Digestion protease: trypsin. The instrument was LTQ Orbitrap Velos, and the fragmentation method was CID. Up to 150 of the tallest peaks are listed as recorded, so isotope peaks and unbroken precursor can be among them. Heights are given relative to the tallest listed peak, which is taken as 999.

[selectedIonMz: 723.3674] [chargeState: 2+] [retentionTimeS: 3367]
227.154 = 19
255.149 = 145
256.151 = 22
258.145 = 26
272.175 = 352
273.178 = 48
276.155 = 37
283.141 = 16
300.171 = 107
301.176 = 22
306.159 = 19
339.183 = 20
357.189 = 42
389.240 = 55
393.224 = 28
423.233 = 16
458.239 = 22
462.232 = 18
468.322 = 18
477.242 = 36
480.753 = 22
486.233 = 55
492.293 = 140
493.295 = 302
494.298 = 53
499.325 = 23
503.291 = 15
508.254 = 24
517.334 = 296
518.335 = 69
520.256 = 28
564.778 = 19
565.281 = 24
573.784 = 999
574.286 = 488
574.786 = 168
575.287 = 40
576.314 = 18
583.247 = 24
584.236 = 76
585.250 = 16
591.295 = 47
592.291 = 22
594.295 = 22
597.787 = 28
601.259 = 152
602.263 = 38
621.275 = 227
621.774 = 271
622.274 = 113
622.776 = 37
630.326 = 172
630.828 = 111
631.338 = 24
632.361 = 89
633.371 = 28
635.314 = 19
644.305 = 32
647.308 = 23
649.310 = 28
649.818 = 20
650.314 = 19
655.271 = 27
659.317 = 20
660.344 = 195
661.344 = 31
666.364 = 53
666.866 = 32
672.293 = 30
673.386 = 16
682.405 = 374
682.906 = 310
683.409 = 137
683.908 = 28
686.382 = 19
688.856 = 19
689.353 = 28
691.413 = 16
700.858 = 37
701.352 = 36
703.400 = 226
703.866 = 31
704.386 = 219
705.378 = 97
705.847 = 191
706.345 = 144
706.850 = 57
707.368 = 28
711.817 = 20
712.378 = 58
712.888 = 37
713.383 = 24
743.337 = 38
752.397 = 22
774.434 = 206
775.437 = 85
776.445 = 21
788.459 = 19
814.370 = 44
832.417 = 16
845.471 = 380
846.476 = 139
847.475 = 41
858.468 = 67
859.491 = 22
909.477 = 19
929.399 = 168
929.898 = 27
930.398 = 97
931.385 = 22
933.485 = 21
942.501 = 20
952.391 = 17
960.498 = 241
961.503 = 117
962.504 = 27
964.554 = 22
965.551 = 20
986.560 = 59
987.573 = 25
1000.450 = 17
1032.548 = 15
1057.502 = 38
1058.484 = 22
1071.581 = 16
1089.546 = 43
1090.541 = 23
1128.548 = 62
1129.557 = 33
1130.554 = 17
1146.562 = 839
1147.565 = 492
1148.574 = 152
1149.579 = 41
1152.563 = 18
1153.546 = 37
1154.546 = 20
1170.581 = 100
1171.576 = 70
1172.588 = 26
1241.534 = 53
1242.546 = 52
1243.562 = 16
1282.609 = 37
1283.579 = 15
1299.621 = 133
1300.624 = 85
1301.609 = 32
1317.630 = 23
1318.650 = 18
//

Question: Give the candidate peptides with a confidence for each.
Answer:
- WIGEN[+0.9840]AAADKIEK (near certain)

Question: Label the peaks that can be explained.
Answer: 258.145 y2-H2O, 272.175 a2, 273.178 a2+i, 276.155 y2, 300.171 b2, 301.176 b2+i, 339.183 b3-H2O, 357.189 b3, 389.240 y3, 458.239 a4, 480.753 y9²⁺, 486.233 b4, 499.325 y4-H2O, 517.334 y4, 518.335 y4+i, 564.778 y11-H2O²⁺, 565.281 y11-H2O²⁺+i, 573.784 y11²⁺, 574.286 y11²⁺+i, 574.786 y11²⁺+2i, 575.287 y11²⁺+3i, 583.247 b5-H2O, 584.236 b5-NH3, 601.259 b5, 602.263 b5+i, 630.326 y12²⁺, 630.828 y12²⁺+i, 632.361 y5, 644.305 a6, 655.271 b6-NH3, 672.293 b6, 703.400 y6, 743.337 b7, 774.434 y7, 775.437 y7+i, 776.445 y7+2i, 814.370 b8, 845.471 y8, 846.476 y8+i, 847.475 y8+2i, 929.399 b9, 930.398 b9+i, 960.498 y9, 961.503 y9+i, 962.504 y9+2i, 1057.502 b10, 1089.546 y10, 1090.541 y10+i, 1128.548 y11-H2O, 1129.557 y11-H2O+i, 1130.554 y11-H2O+2i, 1146.562 y11, 1147.565 y11+i, 1148.574 y11+2i, 1149.579 y11+3i, 1152.563 b11-H2O, 1153.546 b11-NH3, 1154.546 b11-NH3+i, 1170.581 b11, 1171.576 b11+i, 1172.588 b11+2i, 1299.621 b12, 1300.624 b12+i

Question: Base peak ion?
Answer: For m/z 573.784, the assignment is y11²⁺: the last 11 residues (GENAAADKIEK), charge 2+.

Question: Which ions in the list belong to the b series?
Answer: b2, b3, b4, b5, b6, b7, b8, b9, b10, b11 and b12.

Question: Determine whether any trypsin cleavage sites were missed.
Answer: 1, on the C-terminal side of K10.

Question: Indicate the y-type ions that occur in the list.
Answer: y2, y3, y4, y5, y6, y7, y8, y9, y10, y11 and y12.